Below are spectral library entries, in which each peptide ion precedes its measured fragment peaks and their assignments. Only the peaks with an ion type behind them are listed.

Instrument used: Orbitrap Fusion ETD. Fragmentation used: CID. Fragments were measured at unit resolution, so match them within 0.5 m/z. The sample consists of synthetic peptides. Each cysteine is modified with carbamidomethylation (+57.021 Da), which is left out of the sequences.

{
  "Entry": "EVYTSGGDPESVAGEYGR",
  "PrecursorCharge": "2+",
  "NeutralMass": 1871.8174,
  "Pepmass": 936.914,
  "mzs": [927.64, 1064.46, 652.31, 822.75, 581.30, 809.34, 1293.54, 872.46, 838.41, 1065.43, 1221.56, 1380.55, 791.38, 1236.55, 741.46, 1179.59, 653.43, 1294.57, 1292.54, 395.29, 810.40, 1203.50, 475.32, 751.39],
  "intensities": [999, 968, 558, 507, 390, 348, 307, 287, 278, 227, 205, 192, 173, 163, 162, 147, 147, 142, 140, 131, 131, 131, 130, 127],
  "annotation": ["precursor-H2O^2", "y10", "y6", "y16^2", "y5", "b8", "y13", "y17^2", "y8", "y10 isotope", "b12", "y14", "b8-H2O", "y12", "y15^2", "y11", "y6 isotope", "y13 isotope", "b13", "y3", "b8 isotope", "b12-H2O", "b4-H2O", "y7"]
}
Reliability: almost certain, 99%